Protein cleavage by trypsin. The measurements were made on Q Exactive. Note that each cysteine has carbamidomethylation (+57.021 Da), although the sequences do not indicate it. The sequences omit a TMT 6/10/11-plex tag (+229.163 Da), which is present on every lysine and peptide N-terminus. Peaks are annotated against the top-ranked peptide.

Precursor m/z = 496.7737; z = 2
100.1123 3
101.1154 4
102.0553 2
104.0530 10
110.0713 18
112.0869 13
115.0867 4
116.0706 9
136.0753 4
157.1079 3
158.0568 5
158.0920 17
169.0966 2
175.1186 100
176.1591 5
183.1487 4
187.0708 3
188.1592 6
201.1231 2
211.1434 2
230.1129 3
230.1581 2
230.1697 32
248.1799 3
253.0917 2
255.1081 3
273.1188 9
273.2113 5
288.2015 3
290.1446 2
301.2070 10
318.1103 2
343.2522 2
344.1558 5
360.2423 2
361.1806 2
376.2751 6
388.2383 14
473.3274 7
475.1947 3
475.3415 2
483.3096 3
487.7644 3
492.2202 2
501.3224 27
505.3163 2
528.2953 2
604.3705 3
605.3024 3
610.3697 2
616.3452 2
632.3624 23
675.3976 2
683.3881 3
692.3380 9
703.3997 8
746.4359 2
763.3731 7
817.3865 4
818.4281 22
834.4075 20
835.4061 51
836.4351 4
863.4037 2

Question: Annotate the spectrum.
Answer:
y1 175.1186
tag ion 230.1697
b3 501.3224
b4 632.3624
b6 818.4281
y1-NH3 158.0920
b2 388.2383
immonium R-NH3 112.0869
immonium M 104.0530
b1 301.2070
y6 692.3380
y2-NH3 273.1188
b5 703.3997
a3 473.3274
a1 273.2113
y3-NH3 344.1558
y4-NH3 475.1947
y1-H2O 157.1079
precursor-H2O 2+ 487.7644
y5 605.3024
internal AD 187.0708
a4 604.3705
b3-H2O 483.3096
y2 290.1446
y4 492.2202
a2 360.2423
y3 361.1806
internal MAD 318.1103
internal SI 201.1231

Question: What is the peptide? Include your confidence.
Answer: ASIMADR
Confidence in the match: 99%
Alternatives: none

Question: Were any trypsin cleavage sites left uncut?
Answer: No.

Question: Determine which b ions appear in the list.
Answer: b1, b2, b3, b4, b5 and b6.